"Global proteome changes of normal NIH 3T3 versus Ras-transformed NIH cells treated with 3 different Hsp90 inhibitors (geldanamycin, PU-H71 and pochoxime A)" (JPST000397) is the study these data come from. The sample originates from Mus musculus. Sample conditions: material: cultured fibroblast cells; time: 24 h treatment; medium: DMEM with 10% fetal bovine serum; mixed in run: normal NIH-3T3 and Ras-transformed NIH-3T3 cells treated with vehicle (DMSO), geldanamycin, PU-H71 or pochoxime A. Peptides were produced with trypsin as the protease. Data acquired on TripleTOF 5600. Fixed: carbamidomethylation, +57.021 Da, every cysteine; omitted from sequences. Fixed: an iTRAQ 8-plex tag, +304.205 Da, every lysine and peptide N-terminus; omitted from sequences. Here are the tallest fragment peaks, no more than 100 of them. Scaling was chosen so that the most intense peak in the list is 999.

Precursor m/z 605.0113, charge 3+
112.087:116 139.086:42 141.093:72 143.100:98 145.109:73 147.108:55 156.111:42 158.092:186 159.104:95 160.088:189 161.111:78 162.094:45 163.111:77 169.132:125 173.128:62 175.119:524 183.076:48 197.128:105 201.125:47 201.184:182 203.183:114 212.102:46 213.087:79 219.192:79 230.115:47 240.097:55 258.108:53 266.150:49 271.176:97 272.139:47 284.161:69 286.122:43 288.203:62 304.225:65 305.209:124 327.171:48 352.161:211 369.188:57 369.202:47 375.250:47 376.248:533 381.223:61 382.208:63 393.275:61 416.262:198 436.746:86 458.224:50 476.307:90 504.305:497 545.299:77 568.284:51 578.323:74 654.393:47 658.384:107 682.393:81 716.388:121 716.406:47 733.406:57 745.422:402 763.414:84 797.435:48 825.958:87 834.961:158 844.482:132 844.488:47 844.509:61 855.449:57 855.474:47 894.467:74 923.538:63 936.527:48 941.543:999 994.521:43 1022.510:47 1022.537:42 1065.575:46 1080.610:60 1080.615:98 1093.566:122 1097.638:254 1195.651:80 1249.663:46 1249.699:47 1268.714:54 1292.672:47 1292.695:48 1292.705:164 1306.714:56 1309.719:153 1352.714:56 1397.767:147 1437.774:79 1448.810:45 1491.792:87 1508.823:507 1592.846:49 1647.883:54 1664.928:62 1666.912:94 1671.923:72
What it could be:
* AQPDRPVSLEQLR, 99%
Mass error: -2.2 ppm; Organism: Mus musculus; Observed mass: 1812.012 Da; Residues whose order the peaks leave open: P3-D4
Peaks accounted for: y1 at 175.119; y2 at 288.203; y3 at 416.262; y4 at 545.299; y5 at 658.384; y6 at 745.422; y7 at 844.488; y8 at 941.543; y9 at 1097.638; y11 at 1309.719; y12 at 1437.774; b1 at 376.248; b2 at 504.305; b4 at 716.388; b5 2+ at 436.746; b8 2+ at 578.323; b9 at 1268.714; b10 at 1397.767; b11 2+ at 763.414; y1-NH3 at 158.092; y2-NH3 at 271.176; y8-H2O at 923.538; y9-NH3 at 1080.615; y10-NH3 at 1195.651; y11-NH3 at 1292.695; b5-NH3 at 855.474; a2 at 476.307; int PV-CO at 169.132; int SL-CO at 173.128; int PV at 197.128; int SL at 201.125; int PD at 213.087; int EQ-CO at 230.115; int EQ-H2O at 240.097; int EQ at 258.108; int PVS-H2O at 266.150; int PVS at 284.161; int PDR at 369.188; int SLEQ at 458.224; imm R-NH3 at 112.087; whole tag at 305.209